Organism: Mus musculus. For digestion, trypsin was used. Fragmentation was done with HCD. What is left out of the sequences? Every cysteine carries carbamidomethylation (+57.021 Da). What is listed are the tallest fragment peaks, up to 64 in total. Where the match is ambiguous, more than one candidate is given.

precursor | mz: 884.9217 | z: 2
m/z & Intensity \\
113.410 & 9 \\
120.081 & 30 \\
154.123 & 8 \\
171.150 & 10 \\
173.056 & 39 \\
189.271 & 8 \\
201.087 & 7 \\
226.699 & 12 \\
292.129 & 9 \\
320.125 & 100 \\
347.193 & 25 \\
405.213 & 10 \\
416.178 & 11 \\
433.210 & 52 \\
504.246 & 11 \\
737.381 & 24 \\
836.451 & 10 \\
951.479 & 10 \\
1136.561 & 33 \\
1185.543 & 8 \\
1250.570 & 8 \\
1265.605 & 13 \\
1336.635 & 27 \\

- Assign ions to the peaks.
  347.193 y3+; 737.381 y7+; 836.451 y8+; 951.479 y9+; 1136.561 y11+; 1265.605 y12+; 1336.635 y13+; 173.056 b1+; 320.125 b2+; 433.210 b3+; 504.246 b4+; 292.129 a2+; 405.213 a3+; 201.087 int AE; 120.081 F immonium

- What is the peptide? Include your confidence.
  [Carbamyl]-EFLAEGQDVGSFVAEK - 90%

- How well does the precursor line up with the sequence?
  Theory gives m/z 884.9230; the error is then -1.5 ppm.

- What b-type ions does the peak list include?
  b1, b2, b3 and b4.

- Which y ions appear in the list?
  y3, y7, y8, y9, y11, y12 and y13.

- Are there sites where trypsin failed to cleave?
  No.